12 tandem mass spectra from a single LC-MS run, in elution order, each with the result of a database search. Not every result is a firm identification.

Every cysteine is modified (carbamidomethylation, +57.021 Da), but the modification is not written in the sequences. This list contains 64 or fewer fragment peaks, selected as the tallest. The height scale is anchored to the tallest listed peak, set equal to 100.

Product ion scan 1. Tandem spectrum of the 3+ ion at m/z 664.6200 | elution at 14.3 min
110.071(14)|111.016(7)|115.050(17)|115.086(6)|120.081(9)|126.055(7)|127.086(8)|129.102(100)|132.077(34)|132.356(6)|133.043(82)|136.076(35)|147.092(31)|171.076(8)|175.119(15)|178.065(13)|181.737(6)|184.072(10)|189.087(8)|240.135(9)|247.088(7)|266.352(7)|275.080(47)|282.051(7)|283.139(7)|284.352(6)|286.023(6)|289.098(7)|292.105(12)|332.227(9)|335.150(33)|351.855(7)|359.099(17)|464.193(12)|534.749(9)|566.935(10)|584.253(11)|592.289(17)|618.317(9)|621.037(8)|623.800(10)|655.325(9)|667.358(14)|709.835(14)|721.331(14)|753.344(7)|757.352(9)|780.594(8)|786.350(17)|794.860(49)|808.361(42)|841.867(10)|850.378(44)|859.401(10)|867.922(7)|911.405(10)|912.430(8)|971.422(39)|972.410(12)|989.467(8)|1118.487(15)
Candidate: GGCQGNGNKFYSEKECR selected as M+1 (high, 85%); alternatively another sequence or form (very low, 15%)
Modified residues: only the fixed ones
Calculated monoisotopic mass: 1989.8421 Da
Neutral mass: 1990.838 Da (M+1 peak)
Order taken from the database: G5-N8
Assignments:
Imm-C(cam) 133.043
y(13)++ 794.860
b(3) 275.080
y(14)-NH3++ 850.378
y(6) 808.361
y(7) 971.422
Imm-Y 136.076
y(2) 335.150
b(2) 115.050
y(4) 592.289
y(13)-NH3++ 786.350
y(1) 175.119
y(8) 1118.487
y(5) 721.331
y(3) 464.193
y(9)++ 623.800
y(12)-H2O++ 757.352
Imm-F 120.081
internal CQ 289.098
a(3) 247.088

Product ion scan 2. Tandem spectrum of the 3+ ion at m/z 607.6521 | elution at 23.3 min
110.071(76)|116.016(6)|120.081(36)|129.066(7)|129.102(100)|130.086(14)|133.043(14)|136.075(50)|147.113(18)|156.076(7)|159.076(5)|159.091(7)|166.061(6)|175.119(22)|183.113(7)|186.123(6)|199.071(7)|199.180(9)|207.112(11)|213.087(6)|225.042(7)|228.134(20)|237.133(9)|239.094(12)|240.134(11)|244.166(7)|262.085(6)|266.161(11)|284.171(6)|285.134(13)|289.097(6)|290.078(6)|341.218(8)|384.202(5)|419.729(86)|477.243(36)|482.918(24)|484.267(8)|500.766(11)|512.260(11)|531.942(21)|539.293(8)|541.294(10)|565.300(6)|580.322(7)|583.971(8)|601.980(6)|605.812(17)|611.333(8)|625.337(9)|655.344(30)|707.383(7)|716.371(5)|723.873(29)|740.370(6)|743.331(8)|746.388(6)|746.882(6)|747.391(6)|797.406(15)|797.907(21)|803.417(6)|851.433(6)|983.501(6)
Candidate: AGVFHVEKN(deam)GRYSISR (very high, 99%)
Modified residues: deamidation on N9
Calculated monoisotopic mass: 1819.9329 Da
Neutral mass: 1819.934 Da
Order taken from the database: F4-H5, G10-R11, Y12-S15
Assignments:
y(7)++ 419.729
Imm-H 110.071
Imm-Y 136.075
y(8)++ 477.243
Imm-F 120.081
y(11)++ 655.344
y(1) 175.119
y(13)++ M+1 797.907
y(13)+++ 531.942
b(3) 228.134
y(10)++ 605.812
y(13)++ 797.406
internal FH 285.134
b(5) 512.260
y(9)++ 541.294
y(5) 625.337
internal HV 237.133
b(6) 611.333
y(15)+++ 583.971
a(5) 484.267
b(2) 129.066
parent-NH3+++ 601.980
b(8)-NH3 851.433
b(7) 740.370
b(9) 983.501
internal VFH 384.202

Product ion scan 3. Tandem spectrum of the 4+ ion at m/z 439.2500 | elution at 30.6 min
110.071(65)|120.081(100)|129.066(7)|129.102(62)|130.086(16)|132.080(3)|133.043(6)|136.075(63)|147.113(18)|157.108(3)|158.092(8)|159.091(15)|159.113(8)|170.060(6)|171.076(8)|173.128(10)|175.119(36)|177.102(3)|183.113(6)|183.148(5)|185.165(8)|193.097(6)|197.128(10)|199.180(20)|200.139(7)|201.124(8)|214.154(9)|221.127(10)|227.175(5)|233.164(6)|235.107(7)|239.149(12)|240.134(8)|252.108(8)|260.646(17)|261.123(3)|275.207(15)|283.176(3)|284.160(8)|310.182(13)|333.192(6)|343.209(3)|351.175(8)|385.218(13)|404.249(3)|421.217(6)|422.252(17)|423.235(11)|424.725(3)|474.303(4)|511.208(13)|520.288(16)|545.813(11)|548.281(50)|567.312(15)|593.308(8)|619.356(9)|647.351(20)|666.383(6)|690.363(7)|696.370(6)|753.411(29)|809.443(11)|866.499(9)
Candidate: VREYVQLISVYEKK (very high, 99%)
Modified residues: none
Calculated monoisotopic mass: 1752.9774 Da
Neutral mass: 1752.971 Da
Order taken from the database: V1-E3, Q6-L7
Assignments:
b(2)-NH3++ 120.081
Imm-Y 136.075
y(1)-H2O 129.102
b(4) 548.281
y(6) 753.411
internal LI-CO 199.180
b(5) 647.351
y(1) 147.113
a(4) 520.288
y(1)-NH3 130.086
y(2) 275.207
y(4) 567.312
b(3) 385.218
b(2)-NH3 239.149
y(9)-NH3++ 545.813
internal IS-CO 173.128
y(7) 866.499
a(5) 619.356
internal IS 201.124
y(4)++ 284.160
y(5) 666.383
internal IS-H2O 183.113
internal LI 227.175
y(3) 404.249

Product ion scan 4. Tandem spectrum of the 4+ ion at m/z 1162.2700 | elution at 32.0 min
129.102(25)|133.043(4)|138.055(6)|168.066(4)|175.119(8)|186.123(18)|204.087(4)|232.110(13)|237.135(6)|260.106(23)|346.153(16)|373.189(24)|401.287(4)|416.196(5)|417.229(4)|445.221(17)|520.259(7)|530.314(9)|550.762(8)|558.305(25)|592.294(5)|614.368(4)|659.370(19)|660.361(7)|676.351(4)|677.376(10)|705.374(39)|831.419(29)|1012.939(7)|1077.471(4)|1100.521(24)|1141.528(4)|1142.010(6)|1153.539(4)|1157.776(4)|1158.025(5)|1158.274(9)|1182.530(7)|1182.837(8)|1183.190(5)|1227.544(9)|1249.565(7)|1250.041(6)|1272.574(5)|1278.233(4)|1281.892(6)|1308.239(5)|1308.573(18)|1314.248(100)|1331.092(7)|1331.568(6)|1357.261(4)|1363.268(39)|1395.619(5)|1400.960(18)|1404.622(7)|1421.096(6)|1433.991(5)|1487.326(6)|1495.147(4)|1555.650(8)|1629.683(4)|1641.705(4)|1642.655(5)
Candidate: GKCVLFPYGGCQGN(deam)GNKFYSEKECREYCGVPGDGDEELLR (low, 45%); alternatively GKCVLFPYGGCQGNGNKFYSEKECREYCGVPGDGDEELLR selected as M+1 (very low, 25%); alternatively GKCVLFPYGGCQGNGN(deam)KFYSEKECREYCGVPGDGDEELLR (very low, 10%); alternatively GKCVLFPYGGCQ(deam)GNGNKFYSEKECREYCGVPGDGDEELLR (very low, 5%)
Neutral mass: 4645.051 Da
Assignments (top candidate):
b(6) 705.374
y(7) 831.419
b(5) 558.305
internal CVL 373.189
y(10) 1100.521
y(5) 659.370
b(2) 186.123
b(4) 445.221
b(3) 346.153
a(6) 677.376
a(5) 530.314
parent-H2O++++ M+2 1158.274
y(10)++ 550.762
b(30)+++ 1182.837
y(1) 175.119
y(23)++ 1404.622
internal CVLF 520.259
y(22)++ 1331.092
y(17)++ 1012.939
y(23)-H2O++ 1395.619
parent-H2O++++ M+1 1158.025
parent-H2O++++ 1157.776
a(4) 417.229
y(3) 401.287
Imm-C(cam) 133.043
y(18)++ 1077.471

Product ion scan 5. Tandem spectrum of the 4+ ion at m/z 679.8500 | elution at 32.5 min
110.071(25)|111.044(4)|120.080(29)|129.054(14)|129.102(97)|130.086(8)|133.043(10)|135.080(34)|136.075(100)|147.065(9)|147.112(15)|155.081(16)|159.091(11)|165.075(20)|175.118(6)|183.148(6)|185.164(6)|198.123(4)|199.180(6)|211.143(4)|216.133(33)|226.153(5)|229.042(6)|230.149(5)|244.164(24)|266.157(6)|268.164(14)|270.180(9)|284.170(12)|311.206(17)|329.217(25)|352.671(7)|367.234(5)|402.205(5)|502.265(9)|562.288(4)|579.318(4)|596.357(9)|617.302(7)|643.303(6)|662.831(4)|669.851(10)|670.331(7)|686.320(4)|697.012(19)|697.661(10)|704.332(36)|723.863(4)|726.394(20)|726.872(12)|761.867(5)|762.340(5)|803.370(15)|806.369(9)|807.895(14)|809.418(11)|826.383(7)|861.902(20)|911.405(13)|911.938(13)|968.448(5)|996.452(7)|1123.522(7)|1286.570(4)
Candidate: (ac)-EKSKLPGIVAEGRDDLYVSDAFHK (high, 90%)
Modified residues: acetylation on the N-terminus
Calculated monoisotopic mass: 2715.3868 Da
Neutral mass: 2715.371 Da
Order taken from the database: E1-L5, P6-V9, G12-Y17, D20-F22
Assignments:
Imm-Y 136.075
y(1)-H2O 129.102
y(6) 704.332
Imm-F 120.080
Imm-H 110.071
internal SKL 329.217
y(15)++ 861.902
y(19)+++ 697.012
internal SKL-H2O 311.206
y(1) 147.112
internal LPG 268.164
y(2) 284.170
internal GIV 270.180
y(1)-NH3 130.086
y(5) 617.302
y(6)++ 352.671
y(14)++ 826.383
internal PGIV 367.234
y(13)++ 761.867
y(7)++ 402.205
y(6)-H2O 686.320

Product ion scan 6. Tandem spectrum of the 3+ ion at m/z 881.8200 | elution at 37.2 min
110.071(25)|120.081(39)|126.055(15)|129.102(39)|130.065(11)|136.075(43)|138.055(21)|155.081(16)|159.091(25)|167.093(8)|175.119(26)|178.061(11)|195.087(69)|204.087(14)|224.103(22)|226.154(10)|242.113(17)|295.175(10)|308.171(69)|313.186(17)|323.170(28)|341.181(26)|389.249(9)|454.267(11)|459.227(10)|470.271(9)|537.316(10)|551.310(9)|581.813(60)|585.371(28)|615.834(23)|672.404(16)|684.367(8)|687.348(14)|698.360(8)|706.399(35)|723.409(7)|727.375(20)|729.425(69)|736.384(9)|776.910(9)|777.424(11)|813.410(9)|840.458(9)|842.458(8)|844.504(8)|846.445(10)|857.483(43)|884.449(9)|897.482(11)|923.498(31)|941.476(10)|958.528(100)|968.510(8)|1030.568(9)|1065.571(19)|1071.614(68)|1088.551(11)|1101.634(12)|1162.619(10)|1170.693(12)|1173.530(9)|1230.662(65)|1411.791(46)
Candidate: (ac)-GPLPKPTLWAEPGSVITQGSPVTLR (low, 55%); alternatively GPLPK(ac)PTLWAEPGSVITQGSPVTLR (very low, 30%)
The doubt is over which residue is modified.
Neutral mass: 2642.438 Da
Assignments (top candidate):
y(9) 958.528
y(7) 729.425
y(10) 1071.614
y(14) 1411.791
y(8) 857.483
y(14)++ 706.399
y(5) 585.371
internal PGSV 341.181
y(1) 175.119
Imm-W 159.091
internal PGS-H2O 224.103
internal PGS 242.113
y(6) 672.404
y(11) 1170.693
internal PGSVI 454.267
y(3) 389.249
y(8)-NH3 840.458

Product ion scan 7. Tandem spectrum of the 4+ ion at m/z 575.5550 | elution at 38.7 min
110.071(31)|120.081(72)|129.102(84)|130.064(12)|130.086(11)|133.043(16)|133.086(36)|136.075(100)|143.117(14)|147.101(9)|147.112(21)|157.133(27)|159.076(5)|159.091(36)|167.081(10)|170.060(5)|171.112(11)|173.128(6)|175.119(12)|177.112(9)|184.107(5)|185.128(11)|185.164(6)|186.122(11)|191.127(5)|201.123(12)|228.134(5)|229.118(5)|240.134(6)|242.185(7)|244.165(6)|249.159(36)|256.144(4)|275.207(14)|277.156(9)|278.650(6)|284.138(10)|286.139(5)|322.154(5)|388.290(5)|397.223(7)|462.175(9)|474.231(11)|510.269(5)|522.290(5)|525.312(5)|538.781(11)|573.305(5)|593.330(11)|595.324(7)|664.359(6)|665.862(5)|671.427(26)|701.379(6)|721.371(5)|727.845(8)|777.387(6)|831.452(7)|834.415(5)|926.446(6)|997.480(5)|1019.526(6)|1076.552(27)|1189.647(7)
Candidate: IYGKWYN(deam)LAIGSTCPWLKK (very high, 98%)
Modified residues: deamidation on N7
Calculated monoisotopic mass: 2298.1871 Da
Neutral mass: 2298.191 Da
Order taken from the database: I1-Y2, G3-N7, L8-A9, S12-T13, P15-W16
Assignments:
Imm-Y 136.075
y(1)-H2O 129.102
Imm-W 159.091
a(2) 249.159
y(9) 1076.552
y(5) 671.427
y(1) 147.112
Imm-C(cam) 133.043
y(2) 275.207
y(1)-NH3 130.086
y(9)++ 538.781
b(2) 277.156
y(10) 1189.647
y(10)+++ 397.223
y(6) 831.452
y(10)++ 595.324
y(8) 1019.526
b(7) 926.446
y(3) 388.290
y(8)++ 510.269

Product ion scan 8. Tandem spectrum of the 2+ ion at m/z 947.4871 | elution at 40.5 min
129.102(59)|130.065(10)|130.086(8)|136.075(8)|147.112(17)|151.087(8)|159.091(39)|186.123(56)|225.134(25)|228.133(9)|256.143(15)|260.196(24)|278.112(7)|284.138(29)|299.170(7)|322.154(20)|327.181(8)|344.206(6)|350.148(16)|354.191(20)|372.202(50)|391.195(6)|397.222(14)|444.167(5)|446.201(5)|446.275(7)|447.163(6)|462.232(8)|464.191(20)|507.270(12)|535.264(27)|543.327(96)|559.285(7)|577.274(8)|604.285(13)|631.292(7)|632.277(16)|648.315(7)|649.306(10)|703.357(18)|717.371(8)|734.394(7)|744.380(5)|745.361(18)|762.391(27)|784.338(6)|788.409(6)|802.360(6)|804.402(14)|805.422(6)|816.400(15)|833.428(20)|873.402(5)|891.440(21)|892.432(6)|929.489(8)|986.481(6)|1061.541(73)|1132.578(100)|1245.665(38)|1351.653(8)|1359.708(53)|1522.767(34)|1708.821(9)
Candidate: GKWYNLAIGSTCPWLK (very high, 99%)
Modified residues: only the fixed ones
Calculated monoisotopic mass: 1892.9607 Da
Neutral mass: 1892.960 Da
Order taken from the database: G1-K2, I8-G9
Assignments:
y(10) 1132.578
y(4) 543.327
y(9) 1061.541
y(1)-H2O 129.102
b(2) 186.123
y(12) 1359.708
b(3) 372.202
Imm-W 159.091
y(11) 1245.665
y(13) 1522.767
internal PW 284.138
b(4) 535.264
b(6) 762.391
y(2) 260.196
y(7) 891.440
internal WY-CO 322.154
b(7) 833.428
internal WYN 464.191
b(3)-H2O 354.191
b(6)-NH3 745.361
y(5) 703.357
y(1) 147.112
internal WY 350.148
b(5)-NH3 632.277
b(7)-NH3 816.400
internal PW-CO 256.143
internal PWL 397.222
y(6) 804.402
a(4) 507.270
b(5) 649.306
internal NL 228.133
b(12) 1351.653
y(1)-NH3 130.086
internal YNLA 462.232
b(8)-NH3 929.489
internal WYNL 577.274
Imm-Y 136.075
y(3) 446.275
a(6) 734.394
internal YN 278.112
internal NLA 299.170
b(5)-H2O 631.292
a(3) 344.206
internal YNL 391.195
b(6)-H2O 744.380
internal CPW 444.167

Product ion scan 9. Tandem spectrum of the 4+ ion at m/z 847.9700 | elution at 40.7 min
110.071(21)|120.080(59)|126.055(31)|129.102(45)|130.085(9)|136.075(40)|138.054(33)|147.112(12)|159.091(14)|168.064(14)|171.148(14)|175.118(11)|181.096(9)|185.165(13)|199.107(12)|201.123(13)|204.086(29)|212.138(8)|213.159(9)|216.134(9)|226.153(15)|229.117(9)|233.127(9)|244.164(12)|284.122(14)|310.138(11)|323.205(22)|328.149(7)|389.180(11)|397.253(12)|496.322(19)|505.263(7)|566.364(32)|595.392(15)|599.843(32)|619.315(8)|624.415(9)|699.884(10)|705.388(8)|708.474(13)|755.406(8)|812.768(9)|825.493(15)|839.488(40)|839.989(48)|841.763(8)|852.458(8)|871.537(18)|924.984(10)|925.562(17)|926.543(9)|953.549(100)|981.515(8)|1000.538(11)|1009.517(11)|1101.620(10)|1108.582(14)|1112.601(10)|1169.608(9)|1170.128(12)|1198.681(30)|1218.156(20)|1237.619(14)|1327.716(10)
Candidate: VVLRGVGGSQPPDIDKTELVEPTEYLVVHLK selected as M+1 (high, 90%)
Modified residues: none
Calculated monoisotopic mass: 3386.8450 Da
Neutral mass: 3387.851 Da (M+1 peak)
Order taken from the database: V1-V6, G7-S9, P12-E18, L19-V20, T23-E24, H29-L30
Assignments:
b(10) 953.549
y(1)-H2O 129.102
Imm-Y 136.075
y(10)++ 599.843
y(10) 1198.681
Imm-H 110.071
y(21)++ 1218.156
y(4) 496.322
y(7) 871.537
b(9) 825.493
y(5) 595.392
b(4)-NH3++ 226.153
a(2) 171.148
y(6) 708.474
y(3) 397.253
y(1) 147.112
internal PPD 310.138
b(18)++ 924.984
y(19)-NH3++ 1112.601
y(11) 1327.716
y(9) 1101.620
y(20)++ 1169.608
y(1)-NH3 130.085
b(6) 624.415
y(12)-NH3++ 705.388
internal EPT 328.149
internal EYLV 505.263

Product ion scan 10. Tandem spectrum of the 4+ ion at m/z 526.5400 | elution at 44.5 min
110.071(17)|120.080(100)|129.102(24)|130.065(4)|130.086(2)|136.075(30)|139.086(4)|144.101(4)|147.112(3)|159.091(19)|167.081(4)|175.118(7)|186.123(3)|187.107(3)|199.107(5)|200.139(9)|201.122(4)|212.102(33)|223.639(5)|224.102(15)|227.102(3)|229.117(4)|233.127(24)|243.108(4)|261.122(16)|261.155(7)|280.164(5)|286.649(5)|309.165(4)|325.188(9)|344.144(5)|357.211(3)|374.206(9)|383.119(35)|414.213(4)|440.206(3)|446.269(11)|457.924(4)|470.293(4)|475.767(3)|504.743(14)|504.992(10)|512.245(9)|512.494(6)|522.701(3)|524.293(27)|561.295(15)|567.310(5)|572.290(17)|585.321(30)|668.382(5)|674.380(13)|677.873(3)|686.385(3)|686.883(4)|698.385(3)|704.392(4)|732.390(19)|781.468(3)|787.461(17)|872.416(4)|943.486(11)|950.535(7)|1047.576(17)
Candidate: KLDLDFPNLPYLLDGKNK (high, 90%)
Modified residues: none
Calculated monoisotopic mass: 2102.1412 Da
Neutral mass: 2102.131 Da
Order taken from the database: K1-D3, P7-N8, G15-K16
Assignments:
Imm-F 120.080
internal PN 212.102
b(5) 585.321
Imm-Y 136.075
y(9)++ 524.293
y(1)-H2O 129.102
internal PY-CO 233.127
b(6) 732.390
y(7) 787.461
y(9) 1047.576
internal PY 261.122
y(5) 561.295
y(6) 674.380
y(4) 446.269
b(8) 943.486
internal PNL 325.188
internal LPY 374.206
y(2) 261.155
y(8) 950.535
internal DLD 344.144
b(5)-H2O 567.310
y(4)++ 223.639
y(12)+++ 457.924
a(6) 704.392
internal LD-CO 201.122
y(12)++ M+1 686.883
b(4) 470.293
internal LD 229.117
b(3) 357.211
y(12)++ 686.385
y(1) 147.112
y(8)++ 475.767
internal GK 186.123
internal PNLPYL 698.385
y(12)-NH3++ 677.873
y(1)-NH3 130.086

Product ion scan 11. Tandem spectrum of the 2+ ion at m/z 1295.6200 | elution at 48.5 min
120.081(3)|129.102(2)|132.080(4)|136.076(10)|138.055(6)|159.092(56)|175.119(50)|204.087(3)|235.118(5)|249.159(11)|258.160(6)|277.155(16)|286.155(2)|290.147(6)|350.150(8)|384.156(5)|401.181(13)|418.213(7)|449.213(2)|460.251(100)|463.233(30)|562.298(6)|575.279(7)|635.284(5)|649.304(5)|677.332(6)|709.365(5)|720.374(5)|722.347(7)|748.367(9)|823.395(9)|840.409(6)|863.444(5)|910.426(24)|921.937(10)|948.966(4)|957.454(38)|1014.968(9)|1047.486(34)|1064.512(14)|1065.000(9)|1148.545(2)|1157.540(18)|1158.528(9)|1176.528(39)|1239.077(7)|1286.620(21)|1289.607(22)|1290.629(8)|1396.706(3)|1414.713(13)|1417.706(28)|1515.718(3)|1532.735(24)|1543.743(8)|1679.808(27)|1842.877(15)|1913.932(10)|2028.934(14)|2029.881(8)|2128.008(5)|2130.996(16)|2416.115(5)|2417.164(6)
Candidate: LYWVDAYFDKIEHSTFDGLDR (very high, 99%)
Modified residues: none
Calculated monoisotopic mass: 2589.2176 Da
Neutral mass: 2589.225 Da
Order taken from the database: G18-L19
Assignments:
y(4) 460.251
Imm-W 159.092
y(1) 175.119
y(10) 1176.528
y(16)++ 957.454
y(9) 1047.486
b(3) 463.233
y(12) 1417.706
y(14) 1679.808
y(8) 910.426
y(13) 1532.735
y(11) 1289.607
parent-H2O++ 1286.620
y(19)++ 1157.540
b(17) 2130.996
b(2) 277.155
y(15) 1842.877
y(18)++ 1064.512
y(17) 2028.934
b(11) 1414.713
internal WVD 401.181
a(2) 249.159
Imm-Y 136.076
y(15)++ 921.937
b(6) 748.367
y(10)-H2O 1158.528
y(7) 823.395
y(17)++ 1014.968
b(12) 1543.743
internal YW 350.150
y(20)++ 1239.077
y(6) 722.347
y(5) 575.279
y(2) 290.147
internal WV-CO 258.160
b(4) 562.298
b(5) 677.332
y(14)++ 840.409
a(6) 720.374
y(18) 2128.008
b(20) 2416.115
y(12)++ 709.365
Imm-F 120.081
y(13)-NH3 1515.718
b(11)-H2O 1396.706
y(19)-H2O++ 1148.545
internal WV 286.155

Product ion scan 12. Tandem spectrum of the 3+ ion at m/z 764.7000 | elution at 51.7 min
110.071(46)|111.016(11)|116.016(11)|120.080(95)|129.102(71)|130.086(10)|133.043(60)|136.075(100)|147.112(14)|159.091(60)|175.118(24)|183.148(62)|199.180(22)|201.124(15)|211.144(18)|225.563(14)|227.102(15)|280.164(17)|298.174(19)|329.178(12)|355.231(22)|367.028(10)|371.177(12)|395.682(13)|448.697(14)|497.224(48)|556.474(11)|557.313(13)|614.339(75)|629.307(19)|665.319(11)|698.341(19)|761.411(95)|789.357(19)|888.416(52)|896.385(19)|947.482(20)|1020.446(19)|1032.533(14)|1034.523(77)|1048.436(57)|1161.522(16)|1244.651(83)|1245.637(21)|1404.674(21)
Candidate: RNPFNCVCPLSWFGPWVR (very high, 99%)
Modified residues: only the fixed ones
Calculated monoisotopic mass: 2291.0881 Da
Neutral mass: 2291.078 Da
Order taken from the database: R1-N5, P9-L10, P15-V17
Assignments:
y(6) 761.411
Imm-F 120.080
y(10) 1244.651
y(8) 1034.523
y(5) 614.339
internal PL-CO 183.148
Imm-W 159.091
Imm-C(cam) 133.043
b(8) 1048.436
b(7) 888.416
y(1) 175.118
y(11) 1404.674
y(7) 947.482
internal PLS 298.174
b(5) 629.307
a(8) 1020.446
b(6) 789.357
internal PL 211.144
internal PLS-H2O 280.164
internal LS 201.124
y(4) 557.313

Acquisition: The sample originates from Homo sapiens. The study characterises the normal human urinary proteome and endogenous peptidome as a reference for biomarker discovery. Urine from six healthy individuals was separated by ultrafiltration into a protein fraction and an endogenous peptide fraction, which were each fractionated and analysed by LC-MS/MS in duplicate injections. Sample conditions: material: urine; clinical group: healthy; extract: protein fraction (ultrafiltration retentate, digested); fraction: fraction 7-9; method: LC-MS/MS, Q Exactive. For these spectra the fragmentation method was HCD.